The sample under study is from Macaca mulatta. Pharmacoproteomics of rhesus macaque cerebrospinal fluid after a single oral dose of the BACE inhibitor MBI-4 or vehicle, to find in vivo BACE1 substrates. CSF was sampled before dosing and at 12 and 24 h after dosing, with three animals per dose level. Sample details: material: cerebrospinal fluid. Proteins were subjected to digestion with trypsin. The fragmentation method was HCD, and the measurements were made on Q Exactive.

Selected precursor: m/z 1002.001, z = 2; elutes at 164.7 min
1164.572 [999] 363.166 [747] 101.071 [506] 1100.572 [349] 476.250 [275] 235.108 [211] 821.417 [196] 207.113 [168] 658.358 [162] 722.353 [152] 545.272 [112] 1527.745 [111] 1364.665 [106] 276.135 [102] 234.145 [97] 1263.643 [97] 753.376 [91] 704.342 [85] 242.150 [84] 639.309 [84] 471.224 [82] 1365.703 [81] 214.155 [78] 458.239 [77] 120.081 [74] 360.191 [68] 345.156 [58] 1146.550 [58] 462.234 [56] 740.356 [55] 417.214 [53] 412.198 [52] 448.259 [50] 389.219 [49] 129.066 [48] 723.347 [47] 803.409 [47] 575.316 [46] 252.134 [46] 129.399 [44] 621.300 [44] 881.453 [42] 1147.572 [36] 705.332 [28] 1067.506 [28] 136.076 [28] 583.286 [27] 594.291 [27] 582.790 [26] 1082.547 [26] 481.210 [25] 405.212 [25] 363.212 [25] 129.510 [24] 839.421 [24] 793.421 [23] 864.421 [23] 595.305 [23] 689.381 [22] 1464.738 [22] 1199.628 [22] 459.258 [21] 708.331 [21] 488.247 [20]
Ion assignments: y2+ (234.145), y5+ (595.305), y7+ (753.376), y8+ (881.453), y9+ (1067.506), y10+ (1164.572), y10++ (582.790), y11+ (1263.643), y12+ (1364.665), y13+ (1527.745), b2+ (235.108), b3+ (363.166), b4+ (476.250), b5+ (639.309), b6+ (740.356), b7+ (839.421), y7-CH4SO+ (689.381), y8-NH3+ (864.421), y10-CH4SO+ (1100.572), y10-H2O+ (1146.550), b3-H2O+ (345.156), b4-H2O+ (458.239), b5-H2O+ (621.300), b6-H2O+ (722.353), b6-NH3+ (723.347), b7-H2O+ (821.417), a2+ (207.113), int(QI-CO) (214.155), int(QI) (242.150), int(FQ) (276.135), int(FQI) (389.219), int(QIY) (405.212), int(PWQ) (412.198), imm Q (101.071), imm F (120.081), imm Y (136.076)
Top hit: SFQIYTVPWQGTM[+15.9949]TLSK
Assignment confidence: 0.99
PTMs: oxidation on M13
Monoisotopic mass: 2001.9870 Da
Share of listed intensity explained: 80%
Bond coverage: 11 of 16
Measured neutral mass: 2001.987 Da
Cleavage: one end was not made by the enzyme